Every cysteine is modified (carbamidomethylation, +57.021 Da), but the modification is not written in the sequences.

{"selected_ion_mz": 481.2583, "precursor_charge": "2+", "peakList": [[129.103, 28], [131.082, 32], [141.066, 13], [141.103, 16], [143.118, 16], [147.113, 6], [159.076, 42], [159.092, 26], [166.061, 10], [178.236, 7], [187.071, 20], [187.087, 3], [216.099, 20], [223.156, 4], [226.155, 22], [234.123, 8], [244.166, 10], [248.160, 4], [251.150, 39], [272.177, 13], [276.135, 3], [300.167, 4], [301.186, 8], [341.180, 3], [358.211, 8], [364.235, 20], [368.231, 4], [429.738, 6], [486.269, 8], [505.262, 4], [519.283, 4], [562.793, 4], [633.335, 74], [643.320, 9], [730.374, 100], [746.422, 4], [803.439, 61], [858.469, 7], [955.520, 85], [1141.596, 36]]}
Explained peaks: 633.335 -> y5 | 803.439 -> y7 | 159.076 -> b2 | 131.082 -> a2 | 129.103 -> y1-H2O | 226.155 -> y2-H2O | 216.099 -> b3 | 141.066 -> b2-H2O | 244.166 -> y2 | 486.269 -> y4 | 358.211 -> y3 | 147.113 -> y1 | 746.422 -> y6 | 341.180 -> y3-NH3
Peptide call: SAGIFQNPK
Probability correct: 0.99
Could also be: none close
Modified residues: none; Precursor error: -0.9 ppm; Backbone bonds with an ion: 7 of 8; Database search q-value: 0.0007; Protein match: Extracellular superoxide dismutase [Cu-Zn] (LOC113509055, A0A7E5X4I1); Neutral mass: 960.502 Da; Residues whose order the peaks leave open: S1-A2

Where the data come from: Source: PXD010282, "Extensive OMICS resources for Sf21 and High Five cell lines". Species listed for the study: Spodoptera frugiperda and Trichoplusia ni. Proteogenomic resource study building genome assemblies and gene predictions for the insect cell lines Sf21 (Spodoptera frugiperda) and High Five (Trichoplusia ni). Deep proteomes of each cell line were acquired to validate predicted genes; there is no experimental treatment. Conditions of this sample: strain: High Five; material: cells; extract: tryptic peptides, high pH reversed-phase prefractionated; method: MaxQuant Andromeda peak list, HCD FTMS. Enzyme: trypsin. Charge deconvolution was applied to those fragments whose charge was readable.